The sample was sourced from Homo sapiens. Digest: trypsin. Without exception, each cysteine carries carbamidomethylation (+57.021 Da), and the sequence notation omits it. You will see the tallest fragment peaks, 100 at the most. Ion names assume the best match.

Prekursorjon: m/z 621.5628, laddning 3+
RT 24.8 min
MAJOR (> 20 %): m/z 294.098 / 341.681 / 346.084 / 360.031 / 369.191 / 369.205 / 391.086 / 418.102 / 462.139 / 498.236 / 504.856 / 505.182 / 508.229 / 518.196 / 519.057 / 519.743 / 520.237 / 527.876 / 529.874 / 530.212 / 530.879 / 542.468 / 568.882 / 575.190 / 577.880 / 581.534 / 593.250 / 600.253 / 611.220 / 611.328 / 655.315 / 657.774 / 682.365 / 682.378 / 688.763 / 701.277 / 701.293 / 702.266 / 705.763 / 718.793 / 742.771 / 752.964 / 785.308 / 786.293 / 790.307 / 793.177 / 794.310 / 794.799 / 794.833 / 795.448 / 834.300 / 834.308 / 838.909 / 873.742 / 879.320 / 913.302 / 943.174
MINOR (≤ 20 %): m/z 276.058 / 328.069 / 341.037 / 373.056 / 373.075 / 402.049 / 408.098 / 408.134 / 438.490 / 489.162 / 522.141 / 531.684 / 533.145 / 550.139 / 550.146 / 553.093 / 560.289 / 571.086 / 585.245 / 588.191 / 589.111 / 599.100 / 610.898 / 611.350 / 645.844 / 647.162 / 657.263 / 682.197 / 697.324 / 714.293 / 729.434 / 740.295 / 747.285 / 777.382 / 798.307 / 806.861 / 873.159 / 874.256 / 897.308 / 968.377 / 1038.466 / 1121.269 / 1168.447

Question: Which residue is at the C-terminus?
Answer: Arginine (R)

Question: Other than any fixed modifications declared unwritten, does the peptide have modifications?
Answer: Yes, the peptide bears phosphorylation on Y7.

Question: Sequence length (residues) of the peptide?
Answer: Residue count: 14.

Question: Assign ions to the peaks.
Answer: 794.310 is y(12)(2+); 611.328 is y(5); 682.365 is y(6); 530.212 is y(12)(3+) isotope; 529.874 is y(12)(3+); 498.236 is y(4); 795.448 is y(7); 785.308 is y(12)-H2O(2+); 519.743 is y(8)(2+); 369.205 is y(3); 341.681 is y(6)(2+); 657.263 is y(10)(2+); 714.293 is y(11)(2+); 408.098 is a(3); 647.162 is b(5)-H2O; 550.139 is b(4); 1038.466 is y(8); 522.141 is a(4)

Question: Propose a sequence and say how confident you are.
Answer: {"DCCNDCY(+79.97)LALEHGR": "high, 99%"}